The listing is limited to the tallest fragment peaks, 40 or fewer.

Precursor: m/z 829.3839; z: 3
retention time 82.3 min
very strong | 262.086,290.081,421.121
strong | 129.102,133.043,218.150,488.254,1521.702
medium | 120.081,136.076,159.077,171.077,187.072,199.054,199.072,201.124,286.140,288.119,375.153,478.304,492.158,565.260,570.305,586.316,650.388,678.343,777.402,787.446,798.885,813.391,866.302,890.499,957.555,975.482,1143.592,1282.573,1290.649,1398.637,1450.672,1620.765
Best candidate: C[+57.0215]EMASTGEVAC[+57.0215]FGEGIHTAFLKA
Confidence in the match: 0.90
Monoisotopic mass: 2485.1076 Da
Error: +8.9 ppm
Intensity explained: 58%
Protein: Carbamoyl-phosphate synthase [ammonia], mitochondrial (CPS1, P31327)
Position in protein: 1327-1349
Precursor neutral mass: 2485.130 Da
Residues the ladder does not order: C1-E2, S5-E8, V9-E14, G15-I16, T18-A19, F20-L21, K22-A23
Labelled peaks:
120.081 imm(F)
133.043 a1
159.077 AS internal
187.072 GE internal
201.124 y2-NH3
218.150 y2
262.086 a2
286.140 GEV internal
288.119 TGE internal
290.081 b2
375.153 STGE internal
421.121 b3
478.304 y4
492.158 b4
650.388 y6
787.446 y7
866.302 b8
957.555 y9

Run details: Origin (species): Homo sapiens. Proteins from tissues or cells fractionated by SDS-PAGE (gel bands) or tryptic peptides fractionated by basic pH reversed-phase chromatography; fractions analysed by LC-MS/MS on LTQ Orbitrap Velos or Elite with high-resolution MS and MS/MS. The sample: clinical group: histologically normal; time: fetal; material: liver; extract: basic reversed-phase peptide fractionation; method: basic reversed-phase fractionation, LTQ Orbitrap Elite; fraction: 30. Fragmentation method: HCD.